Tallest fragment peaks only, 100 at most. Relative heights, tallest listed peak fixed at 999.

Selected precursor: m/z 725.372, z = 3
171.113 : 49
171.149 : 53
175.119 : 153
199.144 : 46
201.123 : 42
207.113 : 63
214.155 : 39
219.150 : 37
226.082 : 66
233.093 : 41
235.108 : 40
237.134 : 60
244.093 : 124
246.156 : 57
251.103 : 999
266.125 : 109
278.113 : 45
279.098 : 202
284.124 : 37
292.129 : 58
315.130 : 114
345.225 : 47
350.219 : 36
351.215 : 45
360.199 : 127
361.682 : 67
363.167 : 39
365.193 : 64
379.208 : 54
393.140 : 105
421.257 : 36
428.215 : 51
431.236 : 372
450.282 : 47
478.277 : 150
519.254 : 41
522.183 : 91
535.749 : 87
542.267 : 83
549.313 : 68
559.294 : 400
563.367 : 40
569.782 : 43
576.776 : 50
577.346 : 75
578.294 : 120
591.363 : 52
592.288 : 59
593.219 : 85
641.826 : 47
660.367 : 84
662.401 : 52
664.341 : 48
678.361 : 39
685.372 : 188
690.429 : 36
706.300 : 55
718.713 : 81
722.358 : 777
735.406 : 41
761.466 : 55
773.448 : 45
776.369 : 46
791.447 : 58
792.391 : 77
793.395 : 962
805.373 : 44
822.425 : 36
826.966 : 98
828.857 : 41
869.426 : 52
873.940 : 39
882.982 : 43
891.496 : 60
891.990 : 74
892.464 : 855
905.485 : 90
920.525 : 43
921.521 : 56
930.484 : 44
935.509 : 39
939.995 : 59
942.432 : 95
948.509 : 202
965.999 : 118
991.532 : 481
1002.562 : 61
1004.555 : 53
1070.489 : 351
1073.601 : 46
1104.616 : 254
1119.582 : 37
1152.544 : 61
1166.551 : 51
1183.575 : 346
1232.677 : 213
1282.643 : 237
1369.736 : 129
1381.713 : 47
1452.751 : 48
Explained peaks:
171.113: int(VA)
171.149: int(VV-CO)
175.119: y1+
199.144: int(VV)
207.113: int(AY-CO)
226.082: int(NE-H2O)
235.108: int(AY)
237.134: int(VH)
244.093: int(NE)
246.156: y2+
251.103: a2+
266.125: int(HQ)
278.113: int(YN)
279.098: b2+
292.129: int(YQ)
315.130: int(NEA)
350.219: int(LVH)
360.199: y3+
361.682: y6++
363.167: int(AYQ)
365.193: int(VHQ)
379.208: int(HQI)
393.140: b3+
421.257: int(ALVH)
428.215: int(NEAL)
431.236: y4+
478.277: int(LVHQ)
522.183: b4+
535.749: b9++
542.267: y5-NH3+
559.294: y5+
592.288: b10++
593.219: b5+
641.826: b11++
685.372: y12++
706.300: b6+
722.358: y6+
776.369: y7-NH3+
791.447: y14++
793.395: y7+
805.373: b7+
826.966: y15++
892.464: y8+
939.995: y17-NH3++
942.432: b8+
948.509: y17++
991.532: y9+
1070.489: b9+
1104.616: y10+
1166.551: b10-NH3+
1183.575: b10+
1232.677: y11+
1282.643: b11+
1369.736: y12+
1381.713: b12+
1452.751: b13+
First choice: DYNEALVHQIVVAYQANAR, secure
Modified residues: none
Share of listed intensity explained: 80%
Bonds covered: 17 of 18
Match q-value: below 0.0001
Protein: Large ribosomal subunit protein uL4 (rplD, Q0K620)
Position in protein: 26-44
Organism: Cupriavidus necator
Precursor neutral mass: 2173.094 Da
Residues the ladder does not order: D1-Y2

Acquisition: Organism of origin: Cupriavidus necator H16. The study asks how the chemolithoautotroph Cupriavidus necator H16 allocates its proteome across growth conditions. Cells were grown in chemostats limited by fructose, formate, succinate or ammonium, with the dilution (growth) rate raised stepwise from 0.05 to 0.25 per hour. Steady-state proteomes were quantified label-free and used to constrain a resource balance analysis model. Protease for the digest: trypsin. The measurements used Q Exactive HF as the mass spectrometer and HCD for fragmentation.